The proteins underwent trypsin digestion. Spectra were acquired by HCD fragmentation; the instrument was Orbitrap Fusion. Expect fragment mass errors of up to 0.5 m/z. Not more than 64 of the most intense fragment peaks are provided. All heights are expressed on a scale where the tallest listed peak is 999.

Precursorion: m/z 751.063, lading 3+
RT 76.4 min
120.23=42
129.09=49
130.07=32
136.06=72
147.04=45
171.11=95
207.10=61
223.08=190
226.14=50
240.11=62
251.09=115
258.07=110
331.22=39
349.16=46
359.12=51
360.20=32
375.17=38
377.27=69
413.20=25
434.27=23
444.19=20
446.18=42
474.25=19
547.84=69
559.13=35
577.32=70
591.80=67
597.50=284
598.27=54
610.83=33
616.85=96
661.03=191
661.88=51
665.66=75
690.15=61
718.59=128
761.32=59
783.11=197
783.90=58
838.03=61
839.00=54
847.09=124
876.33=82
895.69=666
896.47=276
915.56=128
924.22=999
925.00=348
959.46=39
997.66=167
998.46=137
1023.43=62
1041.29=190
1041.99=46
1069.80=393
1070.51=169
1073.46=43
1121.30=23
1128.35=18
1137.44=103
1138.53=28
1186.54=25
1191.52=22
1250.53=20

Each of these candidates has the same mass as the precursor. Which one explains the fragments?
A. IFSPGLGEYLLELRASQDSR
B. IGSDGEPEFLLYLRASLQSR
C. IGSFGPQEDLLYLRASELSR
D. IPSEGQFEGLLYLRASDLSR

IGSFGPQEDLLYLRASELSR, listed as C.

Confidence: near certain, 99%
Assignments:
375.17 → y3
547.84 → y9^2
718.59 → y12^2
783.11 → y13^2
847.09 → y14^2
895.69 → y15^2
597.50 → y15^3
924.22 → y16^2
997.66 → y17^2
1041.29 → y18^2
1069.80 → y19^2
171.11 → b2
258.07 → b3
240.11 → b3-H2O
444.19 → b5-H2O
661.03 → y11^2 or b12^2
120.23 → F immonium
136.06 → Y immonium